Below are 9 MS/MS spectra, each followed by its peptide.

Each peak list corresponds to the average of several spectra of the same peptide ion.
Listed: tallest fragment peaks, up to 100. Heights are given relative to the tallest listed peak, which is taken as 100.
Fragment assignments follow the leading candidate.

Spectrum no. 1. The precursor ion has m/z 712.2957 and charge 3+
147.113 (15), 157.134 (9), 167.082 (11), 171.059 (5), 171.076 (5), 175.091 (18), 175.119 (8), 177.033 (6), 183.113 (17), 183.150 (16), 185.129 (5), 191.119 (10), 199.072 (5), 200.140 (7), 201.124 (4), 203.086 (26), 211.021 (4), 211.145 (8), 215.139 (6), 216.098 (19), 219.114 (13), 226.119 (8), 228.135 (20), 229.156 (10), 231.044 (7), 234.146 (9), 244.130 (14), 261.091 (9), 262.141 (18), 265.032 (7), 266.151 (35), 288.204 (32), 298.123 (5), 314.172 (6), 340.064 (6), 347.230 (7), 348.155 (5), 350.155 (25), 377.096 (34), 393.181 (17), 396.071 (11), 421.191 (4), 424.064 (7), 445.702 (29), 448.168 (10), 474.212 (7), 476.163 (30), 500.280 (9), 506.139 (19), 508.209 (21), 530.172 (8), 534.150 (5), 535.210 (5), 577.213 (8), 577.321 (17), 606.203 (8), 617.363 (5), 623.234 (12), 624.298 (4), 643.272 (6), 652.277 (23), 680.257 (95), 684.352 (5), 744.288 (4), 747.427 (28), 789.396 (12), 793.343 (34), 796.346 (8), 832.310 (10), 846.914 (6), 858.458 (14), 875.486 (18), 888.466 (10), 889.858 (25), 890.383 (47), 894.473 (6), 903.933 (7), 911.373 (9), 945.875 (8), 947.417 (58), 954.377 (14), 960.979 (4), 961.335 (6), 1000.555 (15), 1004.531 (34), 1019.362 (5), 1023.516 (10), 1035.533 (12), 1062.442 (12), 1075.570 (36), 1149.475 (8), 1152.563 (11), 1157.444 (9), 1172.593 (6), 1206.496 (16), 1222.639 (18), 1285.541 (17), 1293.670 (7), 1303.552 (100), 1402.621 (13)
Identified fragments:
mz,ion
147.11,y1
262.14,y2
393.18,y3
508.21,y4
623.23,y5
680.26,y6
793.34,y7
445.70,y8++
947.42,y9
474.21,y9++
1062.44,y10
1149.48,y11
1206.50,y12
1303.55,y13
652.28,y13++
1402.62,y14
954.38,y16++
228.14,b3
244.13,y2-H2O
606.20,y5-NH3
1285.54,y13-H2O
643.27,y13-H2O++
911.37,b7-H2O
200.14,a3
183.15,int. PL-CO
211.15,int. PL
506.14,int. PC[+305.0682]
Possible sequences: {"AGVPC[+305.0682]VPGSDGPLGDDMDK": "99%"}
Chemical formula: C85H135N23O35S3

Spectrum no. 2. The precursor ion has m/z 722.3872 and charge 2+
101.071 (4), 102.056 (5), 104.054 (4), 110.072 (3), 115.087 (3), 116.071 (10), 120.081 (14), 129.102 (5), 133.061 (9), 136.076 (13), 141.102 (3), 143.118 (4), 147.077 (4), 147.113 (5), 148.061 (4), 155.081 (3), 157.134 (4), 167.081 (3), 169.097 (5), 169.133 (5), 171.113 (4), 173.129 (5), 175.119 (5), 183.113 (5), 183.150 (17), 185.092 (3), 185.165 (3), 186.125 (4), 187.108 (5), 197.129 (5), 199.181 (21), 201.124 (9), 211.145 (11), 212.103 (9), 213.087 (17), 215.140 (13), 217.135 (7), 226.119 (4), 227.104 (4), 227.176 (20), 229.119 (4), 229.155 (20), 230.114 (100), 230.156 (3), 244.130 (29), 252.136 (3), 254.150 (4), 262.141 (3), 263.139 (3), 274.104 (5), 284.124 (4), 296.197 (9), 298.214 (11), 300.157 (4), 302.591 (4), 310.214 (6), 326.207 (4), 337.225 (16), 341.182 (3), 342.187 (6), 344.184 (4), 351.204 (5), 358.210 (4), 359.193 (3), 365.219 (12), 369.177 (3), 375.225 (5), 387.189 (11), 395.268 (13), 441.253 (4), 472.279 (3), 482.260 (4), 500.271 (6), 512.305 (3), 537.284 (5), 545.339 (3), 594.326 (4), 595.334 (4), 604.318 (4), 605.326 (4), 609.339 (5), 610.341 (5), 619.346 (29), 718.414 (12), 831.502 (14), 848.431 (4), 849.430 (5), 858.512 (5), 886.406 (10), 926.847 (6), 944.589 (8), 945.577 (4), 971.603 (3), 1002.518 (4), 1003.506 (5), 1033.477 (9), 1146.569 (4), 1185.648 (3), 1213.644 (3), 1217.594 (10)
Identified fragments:
mz,ion
147.11,y1
351.20,y3
537.28,y4
886.41,y7
1033.48,y8
1146.57,y9
1217.59,y10
227.18,b2
298.21,b3
129.10,y1-H2O
199.18,a2
120.08,F immonium
136.08,Y immonium
Possible sequences: {"LIALFYGD[+14.0157]WGFK": "99%"}
Chemical formula: C74H102N14O16

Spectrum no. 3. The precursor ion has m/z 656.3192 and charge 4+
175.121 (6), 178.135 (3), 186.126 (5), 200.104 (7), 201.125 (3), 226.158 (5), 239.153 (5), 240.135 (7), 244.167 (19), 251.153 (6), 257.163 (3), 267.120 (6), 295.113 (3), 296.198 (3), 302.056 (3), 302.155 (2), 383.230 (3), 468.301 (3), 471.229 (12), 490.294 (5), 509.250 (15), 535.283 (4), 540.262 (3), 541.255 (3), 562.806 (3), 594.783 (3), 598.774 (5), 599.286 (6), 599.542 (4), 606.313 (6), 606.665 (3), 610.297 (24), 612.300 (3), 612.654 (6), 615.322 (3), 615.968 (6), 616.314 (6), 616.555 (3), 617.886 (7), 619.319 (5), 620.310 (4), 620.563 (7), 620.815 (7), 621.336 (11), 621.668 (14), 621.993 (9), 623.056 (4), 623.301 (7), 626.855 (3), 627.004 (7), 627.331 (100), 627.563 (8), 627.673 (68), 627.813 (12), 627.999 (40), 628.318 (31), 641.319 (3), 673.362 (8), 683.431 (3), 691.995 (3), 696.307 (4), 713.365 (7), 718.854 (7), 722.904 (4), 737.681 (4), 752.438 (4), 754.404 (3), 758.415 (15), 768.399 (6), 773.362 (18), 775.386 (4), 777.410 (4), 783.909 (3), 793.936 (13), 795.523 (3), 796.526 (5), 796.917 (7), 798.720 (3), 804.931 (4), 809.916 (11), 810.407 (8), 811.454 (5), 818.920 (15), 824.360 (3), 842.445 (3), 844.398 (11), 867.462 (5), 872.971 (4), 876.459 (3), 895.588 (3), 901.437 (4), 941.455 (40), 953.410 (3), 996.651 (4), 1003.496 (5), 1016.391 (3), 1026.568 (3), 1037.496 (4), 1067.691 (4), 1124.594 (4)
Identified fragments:
mz,ion
175.12,y1
509.25,y4
610.30,y5
773.36,y6
844.40,y7
941.46,y8
471.23,y8++
535.28,y9++
713.37,y12++
777.41,y13++
599.29,b9++
768.40,y13-H2O++
Possible sequences: {"LC[+57.0215]IHC[+57.0215]QQEKDLQKPAYTGYNR": "90%"}
Chemical formula: C112H176N34O35S2

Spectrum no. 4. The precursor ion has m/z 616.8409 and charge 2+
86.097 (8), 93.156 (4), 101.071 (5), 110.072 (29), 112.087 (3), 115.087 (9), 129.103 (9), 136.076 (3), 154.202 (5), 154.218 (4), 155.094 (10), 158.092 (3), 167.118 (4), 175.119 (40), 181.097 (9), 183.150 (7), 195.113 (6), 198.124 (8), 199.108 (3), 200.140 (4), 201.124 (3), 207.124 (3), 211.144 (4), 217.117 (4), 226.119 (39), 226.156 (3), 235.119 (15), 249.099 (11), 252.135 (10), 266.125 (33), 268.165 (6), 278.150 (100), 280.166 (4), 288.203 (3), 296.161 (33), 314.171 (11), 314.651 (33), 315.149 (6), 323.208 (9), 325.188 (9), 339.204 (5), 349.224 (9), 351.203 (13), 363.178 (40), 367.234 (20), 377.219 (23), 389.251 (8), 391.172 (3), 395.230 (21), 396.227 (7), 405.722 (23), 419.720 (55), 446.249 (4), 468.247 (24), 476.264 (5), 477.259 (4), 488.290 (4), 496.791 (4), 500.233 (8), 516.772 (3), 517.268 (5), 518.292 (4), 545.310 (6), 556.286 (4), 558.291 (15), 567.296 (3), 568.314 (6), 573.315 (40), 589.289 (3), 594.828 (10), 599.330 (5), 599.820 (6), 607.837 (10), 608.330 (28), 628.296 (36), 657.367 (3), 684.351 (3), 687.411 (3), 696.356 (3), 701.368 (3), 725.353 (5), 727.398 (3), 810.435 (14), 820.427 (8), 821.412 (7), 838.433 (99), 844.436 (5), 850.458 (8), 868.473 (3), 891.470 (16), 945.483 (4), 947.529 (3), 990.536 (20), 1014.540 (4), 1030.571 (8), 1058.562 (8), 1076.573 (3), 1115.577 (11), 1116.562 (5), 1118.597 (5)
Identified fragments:
mz,ion
175.12,y1
288.20,y2
389.25,y3
518.29,y4
568.31,y9++
226.12,b2
325.19,b3
396.23,b4
844.44,b7
945.48,b8
1058.56,b9
158.09,y1-NH3
657.37,y5-NH3
820.43,y6-NH3
891.47,y7-NH3
990.54,y8-NH3
1118.60,y9-NH3
198.12,a2
1030.57,a9
607.84,precursor-H2O++
608.33,precursor-NH3++
86.10,L/I immonium
101.07,Q immonium
112.09,R-NH3 immonium
136.08,Y immonium
Possible sequences: {"PQVAYRETIR": "99%"}
Chemical formula: C54H89N17O16

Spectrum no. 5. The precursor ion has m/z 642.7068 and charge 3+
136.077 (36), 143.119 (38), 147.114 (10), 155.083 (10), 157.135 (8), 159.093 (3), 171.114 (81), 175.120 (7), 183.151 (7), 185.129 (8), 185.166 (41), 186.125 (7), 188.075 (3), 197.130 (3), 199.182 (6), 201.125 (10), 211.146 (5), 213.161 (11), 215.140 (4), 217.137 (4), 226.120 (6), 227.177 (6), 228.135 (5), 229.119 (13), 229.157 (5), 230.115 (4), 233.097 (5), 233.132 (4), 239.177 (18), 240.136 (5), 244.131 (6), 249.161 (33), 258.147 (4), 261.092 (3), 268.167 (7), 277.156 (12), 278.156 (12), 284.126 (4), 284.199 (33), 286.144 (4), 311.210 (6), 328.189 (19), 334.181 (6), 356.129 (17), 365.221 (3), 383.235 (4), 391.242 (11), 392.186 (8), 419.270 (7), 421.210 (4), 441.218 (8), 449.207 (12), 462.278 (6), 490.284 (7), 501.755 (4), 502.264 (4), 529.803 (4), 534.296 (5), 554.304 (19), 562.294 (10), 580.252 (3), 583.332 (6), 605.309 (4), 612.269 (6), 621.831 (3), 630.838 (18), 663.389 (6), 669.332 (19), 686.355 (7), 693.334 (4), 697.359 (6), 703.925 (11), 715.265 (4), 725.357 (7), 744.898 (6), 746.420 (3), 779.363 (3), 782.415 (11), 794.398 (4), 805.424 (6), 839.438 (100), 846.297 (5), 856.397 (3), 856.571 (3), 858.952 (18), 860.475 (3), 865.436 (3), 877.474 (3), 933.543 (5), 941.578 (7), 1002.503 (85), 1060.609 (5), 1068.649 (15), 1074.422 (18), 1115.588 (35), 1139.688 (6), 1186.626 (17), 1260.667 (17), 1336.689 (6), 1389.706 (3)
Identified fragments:
mz,ion
147.11,y1
856.57,y7
1068.65,y9
1139.69,y10
703.93,y13++
171.11,b2
258.15,b3
240.14,b3-H2O
502.26,b5-H2O
143.12,a2
136.08,Y immonium
Possible sequences: {"LGSVYPGIAPDVVEILRK": "90%"}
Chemical formula: C89H148N22O25

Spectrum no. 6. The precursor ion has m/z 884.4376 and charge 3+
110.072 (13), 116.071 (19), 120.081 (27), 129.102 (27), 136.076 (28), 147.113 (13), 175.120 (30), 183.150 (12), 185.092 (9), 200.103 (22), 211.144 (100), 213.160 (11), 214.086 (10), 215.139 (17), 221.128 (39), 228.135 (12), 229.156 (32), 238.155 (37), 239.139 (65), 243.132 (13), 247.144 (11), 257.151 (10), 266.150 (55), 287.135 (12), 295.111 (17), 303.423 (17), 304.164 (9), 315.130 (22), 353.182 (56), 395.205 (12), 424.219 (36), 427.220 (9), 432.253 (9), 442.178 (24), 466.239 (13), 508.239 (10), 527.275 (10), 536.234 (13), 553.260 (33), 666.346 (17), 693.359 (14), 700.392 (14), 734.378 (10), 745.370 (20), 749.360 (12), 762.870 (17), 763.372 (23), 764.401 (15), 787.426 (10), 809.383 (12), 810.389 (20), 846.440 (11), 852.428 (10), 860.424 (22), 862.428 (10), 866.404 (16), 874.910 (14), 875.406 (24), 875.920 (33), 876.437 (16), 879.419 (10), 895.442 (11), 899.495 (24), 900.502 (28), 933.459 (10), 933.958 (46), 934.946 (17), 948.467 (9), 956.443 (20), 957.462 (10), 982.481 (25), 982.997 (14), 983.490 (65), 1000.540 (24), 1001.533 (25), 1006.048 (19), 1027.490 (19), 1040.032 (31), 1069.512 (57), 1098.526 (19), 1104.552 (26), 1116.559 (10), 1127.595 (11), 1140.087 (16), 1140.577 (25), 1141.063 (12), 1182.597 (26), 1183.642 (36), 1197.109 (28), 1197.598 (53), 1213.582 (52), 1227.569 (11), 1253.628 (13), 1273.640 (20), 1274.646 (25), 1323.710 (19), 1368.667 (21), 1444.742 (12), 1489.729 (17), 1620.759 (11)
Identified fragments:
mz,ion
175.12,y1
304.16,y2
432.25,y3
899.50,y7
1000.54,y8
1273.64,y11
810.39,y14++
215.14,b2
933.46,b8
287.14,y2-NH3
1098.53,y9-NH3
120.08,F immonium
1001.53,y8 M+1
1274.65,y11 M+1
Possible sequences: {"TLNAEIVF[+44.9851]VMSQGTDTPEQLKER": "90%"}
Chemical formula: C112H183N31O41S

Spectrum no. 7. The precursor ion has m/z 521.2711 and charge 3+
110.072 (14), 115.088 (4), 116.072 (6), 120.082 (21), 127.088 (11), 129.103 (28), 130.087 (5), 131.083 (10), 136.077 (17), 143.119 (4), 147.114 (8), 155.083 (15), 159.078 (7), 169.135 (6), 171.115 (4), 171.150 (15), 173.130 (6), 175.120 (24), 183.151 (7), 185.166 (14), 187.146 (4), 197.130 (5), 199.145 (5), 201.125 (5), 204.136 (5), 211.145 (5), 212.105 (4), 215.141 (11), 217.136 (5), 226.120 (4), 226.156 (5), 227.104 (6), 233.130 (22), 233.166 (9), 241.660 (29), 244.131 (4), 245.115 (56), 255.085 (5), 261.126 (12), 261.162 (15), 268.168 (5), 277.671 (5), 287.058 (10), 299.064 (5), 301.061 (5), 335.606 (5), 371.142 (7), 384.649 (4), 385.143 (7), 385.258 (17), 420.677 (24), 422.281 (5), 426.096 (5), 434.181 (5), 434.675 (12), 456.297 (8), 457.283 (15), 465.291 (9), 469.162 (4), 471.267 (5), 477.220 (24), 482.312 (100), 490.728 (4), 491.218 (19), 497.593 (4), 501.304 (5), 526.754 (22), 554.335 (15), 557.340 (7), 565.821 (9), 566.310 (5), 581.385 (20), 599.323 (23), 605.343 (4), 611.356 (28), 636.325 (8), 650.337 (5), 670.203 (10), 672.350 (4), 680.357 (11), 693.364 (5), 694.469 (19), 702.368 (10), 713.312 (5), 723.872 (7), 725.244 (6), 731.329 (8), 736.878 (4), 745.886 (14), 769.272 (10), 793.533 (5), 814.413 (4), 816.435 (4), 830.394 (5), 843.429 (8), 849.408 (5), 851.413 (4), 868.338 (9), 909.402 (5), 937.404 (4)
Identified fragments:
mz,ion
175.12,y1
385.26,y3
482.31,y4
241.66,y4++
581.39,y5
694.47,y6
793.53,y7
565.82,y10++
702.37,y13++
745.89,y14++
497.59,y14+++
159.08,b2
670.20,b7
769.27,b8
868.34,b9
465.29,y4-NH3
693.36,y13-H2O++
736.88,y14-H2O++
131.08,a2
Possible sequences: {"ASGTDEAVVLVPPIR + a potassium ion in place of a proton (+37.956 Da) (site open)": "99%"}

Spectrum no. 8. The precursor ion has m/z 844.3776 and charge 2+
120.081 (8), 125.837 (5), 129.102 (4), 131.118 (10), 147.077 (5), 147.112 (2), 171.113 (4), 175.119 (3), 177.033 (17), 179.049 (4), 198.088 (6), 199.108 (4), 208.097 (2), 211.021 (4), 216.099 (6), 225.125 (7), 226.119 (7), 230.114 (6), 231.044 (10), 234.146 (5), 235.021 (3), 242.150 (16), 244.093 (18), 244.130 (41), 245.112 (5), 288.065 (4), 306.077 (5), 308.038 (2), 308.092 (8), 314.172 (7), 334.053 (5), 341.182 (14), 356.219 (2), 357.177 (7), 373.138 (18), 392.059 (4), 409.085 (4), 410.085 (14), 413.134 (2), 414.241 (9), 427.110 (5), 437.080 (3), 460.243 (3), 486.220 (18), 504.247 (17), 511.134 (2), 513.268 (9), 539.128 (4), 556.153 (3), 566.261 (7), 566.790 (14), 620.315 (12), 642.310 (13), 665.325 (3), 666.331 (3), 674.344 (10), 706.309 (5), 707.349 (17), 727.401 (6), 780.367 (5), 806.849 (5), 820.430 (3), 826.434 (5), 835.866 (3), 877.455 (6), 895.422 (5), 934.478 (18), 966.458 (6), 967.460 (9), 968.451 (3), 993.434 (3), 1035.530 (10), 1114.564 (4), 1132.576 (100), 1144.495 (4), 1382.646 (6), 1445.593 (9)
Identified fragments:
mz,ion
147.11,y1
234.15,y2
566.26,y5
665.33,y6
895.42,y8
966.46,y9
242.15,b2
357.18,b3
129.10,y1-H2O
225.13,b2-NH3
835.87,precursor-NH3++
Possible sequences: {"IQDADY[+15.9949]ATEVSNMSK": "90%"}
Chemical formula: C69H110N18O29S

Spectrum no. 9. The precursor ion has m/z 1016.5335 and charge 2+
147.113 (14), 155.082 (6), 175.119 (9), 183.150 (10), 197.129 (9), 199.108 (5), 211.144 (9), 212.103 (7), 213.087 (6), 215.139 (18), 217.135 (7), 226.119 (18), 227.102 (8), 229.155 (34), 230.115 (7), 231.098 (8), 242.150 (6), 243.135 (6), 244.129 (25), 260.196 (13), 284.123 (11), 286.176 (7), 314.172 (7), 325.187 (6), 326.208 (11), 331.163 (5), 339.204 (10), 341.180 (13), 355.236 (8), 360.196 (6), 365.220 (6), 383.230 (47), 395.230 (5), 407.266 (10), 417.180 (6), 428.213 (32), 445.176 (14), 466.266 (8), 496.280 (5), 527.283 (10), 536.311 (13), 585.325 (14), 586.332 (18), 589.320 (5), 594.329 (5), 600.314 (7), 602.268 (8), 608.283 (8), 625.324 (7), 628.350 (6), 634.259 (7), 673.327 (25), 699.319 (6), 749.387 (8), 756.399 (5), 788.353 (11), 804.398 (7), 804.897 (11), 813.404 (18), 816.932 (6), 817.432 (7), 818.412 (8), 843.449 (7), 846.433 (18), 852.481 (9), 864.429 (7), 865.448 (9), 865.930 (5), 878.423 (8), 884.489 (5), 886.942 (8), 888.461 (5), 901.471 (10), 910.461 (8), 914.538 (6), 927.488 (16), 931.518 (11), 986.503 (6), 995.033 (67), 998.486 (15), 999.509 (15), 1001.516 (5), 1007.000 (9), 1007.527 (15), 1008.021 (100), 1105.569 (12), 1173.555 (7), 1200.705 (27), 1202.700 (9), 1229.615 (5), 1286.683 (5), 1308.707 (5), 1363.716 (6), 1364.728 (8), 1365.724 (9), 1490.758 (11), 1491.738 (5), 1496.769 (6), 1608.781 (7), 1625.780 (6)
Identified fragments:
mz,ion
147.11,y1
260.20,y2
407.27,y3
536.31,y4
1105.57,y9
927.49,b7
1496.77,b12
1625.78,b13
813.40,b13++
886.94,b14++
749.39,y6-NH3
211.14,b2-NH3
339.20,b3-H2O
910.46,b7-NH3
625.32,b10-NH3++
1608.78,b13-NH3
804.40,b13-H2O++
804.90,b13-NH3++
878.42,b14-NH3++
1007.53,precursor-H2O++
1008.02,precursor-NH3++
699.32,int. PELTEE
Possible sequences: {"KVEER[+43.0058]ELPELTEEFIK": "90%"}
Chemical formula: C90H146N22O31

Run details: Sample origin: Escherichia coli. Ions fragmented via HCD.